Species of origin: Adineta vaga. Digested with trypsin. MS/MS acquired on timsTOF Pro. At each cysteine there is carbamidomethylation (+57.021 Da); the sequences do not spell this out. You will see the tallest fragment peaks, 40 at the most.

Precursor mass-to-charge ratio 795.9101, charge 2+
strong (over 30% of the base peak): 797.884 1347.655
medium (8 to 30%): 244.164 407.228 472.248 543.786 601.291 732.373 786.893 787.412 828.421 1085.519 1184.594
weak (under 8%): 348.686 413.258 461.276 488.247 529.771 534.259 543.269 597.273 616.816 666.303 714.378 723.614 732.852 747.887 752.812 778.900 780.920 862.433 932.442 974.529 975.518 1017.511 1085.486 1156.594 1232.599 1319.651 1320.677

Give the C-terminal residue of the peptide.
The residue is lysine (K).

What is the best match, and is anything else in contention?
- SRIDELNEQVYPK, probability 0.95
- SIRDELNEQVYPK, probability 0.05
The order of two neighbouring residues is in doubt.

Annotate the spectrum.
- 244.16: y2
- 348.69: b6-H2O++
- 407.23: y3
- 472.25: b4
- 488.25: internal QVYP
- 534.26: b9-H2O++
- 543.27: b9++
- 601.29: b5
- 714.38: b6
- 786.89: p-H2O++
- 828.42: b7
- 1085.52: b9
- 1156.59: a10
- 1184.59: b10
- 1319.65: a11
- 1347.66: b11

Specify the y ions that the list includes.
y2 and y3.

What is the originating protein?
GST C-terminal domain-containing protein (EDS130_LOCUS763, A0A813MRZ0, Adineta ricciae), residues 164 to 176 (not unique: other genes encoding it, 6).

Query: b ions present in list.
b4, b5, b6, b7, b9, b10 and b11.

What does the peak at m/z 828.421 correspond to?
The peak at m/z 828.421 is the ion b7, which here means the first 7 residues (SRIDELN), charge 1+.